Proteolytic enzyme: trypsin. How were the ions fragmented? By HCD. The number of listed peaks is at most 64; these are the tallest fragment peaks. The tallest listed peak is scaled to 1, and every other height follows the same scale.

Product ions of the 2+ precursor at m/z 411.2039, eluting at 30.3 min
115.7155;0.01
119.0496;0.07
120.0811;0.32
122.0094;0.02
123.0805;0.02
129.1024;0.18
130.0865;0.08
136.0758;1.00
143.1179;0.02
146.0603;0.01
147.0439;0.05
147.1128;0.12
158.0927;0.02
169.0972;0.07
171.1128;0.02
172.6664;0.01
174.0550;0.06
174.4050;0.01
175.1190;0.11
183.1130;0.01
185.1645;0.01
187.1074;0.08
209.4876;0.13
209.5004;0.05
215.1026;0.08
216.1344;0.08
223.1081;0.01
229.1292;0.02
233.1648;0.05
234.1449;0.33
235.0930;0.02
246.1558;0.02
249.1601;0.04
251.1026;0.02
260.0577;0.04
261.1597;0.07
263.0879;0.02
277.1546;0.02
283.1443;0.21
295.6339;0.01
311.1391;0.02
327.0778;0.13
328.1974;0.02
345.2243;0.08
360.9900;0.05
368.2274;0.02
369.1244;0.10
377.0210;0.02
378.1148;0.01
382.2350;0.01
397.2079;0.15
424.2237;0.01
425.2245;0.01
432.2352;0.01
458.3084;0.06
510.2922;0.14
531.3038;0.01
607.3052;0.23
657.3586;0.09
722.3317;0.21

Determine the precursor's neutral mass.
First m/z − 1.00728, then × 2: 820.393 Da.

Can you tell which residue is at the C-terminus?
The residue is arginine (R).

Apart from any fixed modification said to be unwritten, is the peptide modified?
Yes (methylthio (MMTS) blocking on C3).

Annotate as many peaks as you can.
175.1190 -> y1 | 246.1558 -> y2 | 345.2243 -> y3 | 458.3084 -> y4 | 607.3052 -> y5 | 722.3317 -> y6 | 215.1026 -> b2 | 158.0927 -> y1-NH3 | 229.1292 -> y2-NH3 | 328.1974 -> y3-NH3 | 187.1074 -> a2

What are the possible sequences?
* VDC(+45.99)LVAR: firm